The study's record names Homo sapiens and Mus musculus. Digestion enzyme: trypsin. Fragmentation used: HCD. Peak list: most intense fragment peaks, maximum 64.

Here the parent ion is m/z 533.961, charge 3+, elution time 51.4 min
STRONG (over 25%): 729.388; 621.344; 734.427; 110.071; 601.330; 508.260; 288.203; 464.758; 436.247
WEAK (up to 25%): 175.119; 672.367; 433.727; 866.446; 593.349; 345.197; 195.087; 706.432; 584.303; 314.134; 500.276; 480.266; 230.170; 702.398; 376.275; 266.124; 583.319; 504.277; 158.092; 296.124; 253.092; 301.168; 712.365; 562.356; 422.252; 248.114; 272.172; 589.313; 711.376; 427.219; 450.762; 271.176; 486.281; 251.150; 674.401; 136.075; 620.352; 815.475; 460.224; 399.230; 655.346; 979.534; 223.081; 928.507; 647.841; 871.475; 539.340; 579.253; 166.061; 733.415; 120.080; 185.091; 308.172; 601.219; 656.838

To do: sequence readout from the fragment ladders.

Neutral mass 1598.861 Da (precursor m/z 533.961, 3+).

The y series goes from the C-terminus, and its starting value is water plus a proton (19.018):
y1 175.119: +156.101 = R
y2 288.203: +113.084 = L/I
y4 504.277: +216.074 = a gap, perhaps D + T, or E + S
y5 601.330: +97.053 = P
y6 672.367: +71.037 = A
y7 729.388: +57.021 = G
y8 866.446: +137.058 = H
y9 979.534: +113.088 = L/I
Final y -> MH+: 620.33 = an unresolved gap

For the b series, read from the N-terminus and start from a proton (1.007):
b1 345.197: +344.190 = D with the terminal +229.16
b2 508.260: +163.063 = Y
b3 621.344: +113.084 = L/I
b4 734.427: +113.083 = L/I
b6 928.507: +194.080 = a gap, perhaps G + H

These singly charged ions give only part of the sequence: (tmt)-DYLLHGAP[216.074 Da]LR. Read L as L or I.

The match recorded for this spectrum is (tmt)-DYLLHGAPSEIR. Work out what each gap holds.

216.074 = SE (calculated 216.075)
Total: 1598.862 Da calculated, 1598.861 Da from the precursor.

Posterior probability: 0.99
Annotated peaks:
- 175.119: y(1)+
- 288.203: y(2)+
- 504.277: y(4)+
- 601.330: y(5)+
- 301.168: y(5)++
- 672.367: y(6)+
- 729.388: y(7)+
- 866.446: y(8)+
- 433.727: y(8)++
- 979.534: y(9)+
- 345.197: b(1)+
- 508.260: b(2)+
- 621.344: b(3)+
- 734.427: b(4)+
- 436.247: b(5)++
- 928.507: b(6)+
- 464.758: b(6)++
- 500.276: b(7)++
- 656.838: b(10)++
- 158.092: y(1)-NH3+
- 271.176: y(2)-NH3+
- 399.230: y(3)-H2O+
- 583.319: y(5)-H2O+
- 584.303: y(5)-NH3+
- 655.346: y(6)-NH3+
- 711.376: y(7)-H2O+
- 712.365: y(7)-NH3+
- 647.841: b(10)-H2O++
- 480.266: a(2)+
- 593.349: a(3)+
- 706.432: a(4)+
- 185.091: int PS
- 195.087: int HG
- 251.150: int LH
- 266.124: int HGA
- 296.124: int PSE-H2O
- 308.172: int LHG
- 314.134: int PSE
- 427.219: int PSEI
- 110.071: Imm-H
- 136.075: Imm-Y
- 230.170: cleaved tag